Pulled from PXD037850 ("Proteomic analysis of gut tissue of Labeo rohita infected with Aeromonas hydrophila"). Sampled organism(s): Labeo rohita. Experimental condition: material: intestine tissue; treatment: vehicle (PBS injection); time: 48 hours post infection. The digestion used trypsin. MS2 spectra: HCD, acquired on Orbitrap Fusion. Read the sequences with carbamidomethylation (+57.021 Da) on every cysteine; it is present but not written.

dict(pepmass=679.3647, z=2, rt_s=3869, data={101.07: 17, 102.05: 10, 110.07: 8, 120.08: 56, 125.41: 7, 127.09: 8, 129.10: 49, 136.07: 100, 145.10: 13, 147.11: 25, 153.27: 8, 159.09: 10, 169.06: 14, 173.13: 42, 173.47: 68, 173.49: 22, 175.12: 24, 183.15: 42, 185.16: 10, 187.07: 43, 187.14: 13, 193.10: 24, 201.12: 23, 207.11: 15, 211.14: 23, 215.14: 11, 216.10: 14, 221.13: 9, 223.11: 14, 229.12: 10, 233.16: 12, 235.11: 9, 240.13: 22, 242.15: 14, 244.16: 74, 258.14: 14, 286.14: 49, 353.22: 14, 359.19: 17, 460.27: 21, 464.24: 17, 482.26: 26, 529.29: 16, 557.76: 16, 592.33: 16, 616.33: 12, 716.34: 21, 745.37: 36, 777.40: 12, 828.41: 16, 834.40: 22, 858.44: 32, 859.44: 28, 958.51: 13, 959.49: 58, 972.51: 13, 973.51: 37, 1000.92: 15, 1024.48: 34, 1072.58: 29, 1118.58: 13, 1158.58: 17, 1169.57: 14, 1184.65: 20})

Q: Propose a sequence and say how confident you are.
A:
  EGVITIESAVDPK [99%]

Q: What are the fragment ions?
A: 102.05 a1, 129.10 y1-18, 147.11 y1, 169.06 b2-18, 187.07 b2, 244.16 y2, 258.14 a3, 286.14 b3, 359.19 y3, 482.26 b5-18, 529.29 y5, 616.33 y6, 745.37 y7, 858.44 y8, 959.49 y9, 1072.58 y10

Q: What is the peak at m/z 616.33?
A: The signal at m/z 616.33 is annotated y6: the last 6 residues (SAVDPK), charge 1+.

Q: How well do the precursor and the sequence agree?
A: +0.9 ppm, based on a calculated m/z of 679.3641.

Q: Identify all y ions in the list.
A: y1, y2, y3, y5, y6, y7, y8, y9 and y10.